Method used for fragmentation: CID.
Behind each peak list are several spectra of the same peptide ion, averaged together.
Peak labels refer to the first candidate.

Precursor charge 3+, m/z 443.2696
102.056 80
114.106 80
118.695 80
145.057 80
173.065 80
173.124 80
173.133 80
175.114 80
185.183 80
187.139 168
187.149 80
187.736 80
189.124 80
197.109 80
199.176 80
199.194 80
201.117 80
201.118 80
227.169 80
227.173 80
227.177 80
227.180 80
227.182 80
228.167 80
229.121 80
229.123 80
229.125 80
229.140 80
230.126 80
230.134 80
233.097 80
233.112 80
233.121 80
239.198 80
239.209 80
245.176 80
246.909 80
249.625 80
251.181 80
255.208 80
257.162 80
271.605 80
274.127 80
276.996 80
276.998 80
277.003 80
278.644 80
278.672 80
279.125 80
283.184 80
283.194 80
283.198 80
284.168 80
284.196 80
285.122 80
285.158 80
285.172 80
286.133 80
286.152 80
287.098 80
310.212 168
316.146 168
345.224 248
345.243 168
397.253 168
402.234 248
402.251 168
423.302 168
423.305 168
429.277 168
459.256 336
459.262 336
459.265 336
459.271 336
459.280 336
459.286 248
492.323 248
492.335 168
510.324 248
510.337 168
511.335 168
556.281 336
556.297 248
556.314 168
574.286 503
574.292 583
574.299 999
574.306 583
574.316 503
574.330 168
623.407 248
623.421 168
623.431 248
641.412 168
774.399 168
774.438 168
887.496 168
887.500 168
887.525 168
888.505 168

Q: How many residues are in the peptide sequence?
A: 13 residues.

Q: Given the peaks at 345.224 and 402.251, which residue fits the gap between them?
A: The gap equals 57.027 and corresponds to glycine (G), which has a residue mass of 57.021.

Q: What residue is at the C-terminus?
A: That is arginine (R).

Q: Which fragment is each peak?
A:
- y1, 175.114
- a2, 199.176
- b2, 227.177
- y5++, 230.134
- y6-H2O++, 278.644
- internal-GGGI, 285.158
- internal-IDG, 286.133
- internal-DGGG, 287.098
- b3-H2O, 310.212
- internal-SID, 316.146
- y3, 345.224
- y4, 402.251
- b4-H2O, 423.302
- y5, 459.265
- y6-H2O, 556.281
- y6, 574.292
- b6-H2O, 623.407
- b6, 641.412
- y8, 774.399
- y9, 887.496
- y9 isotope, 888.505

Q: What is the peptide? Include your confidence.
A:
1. LITILSIDGGGIR (confident)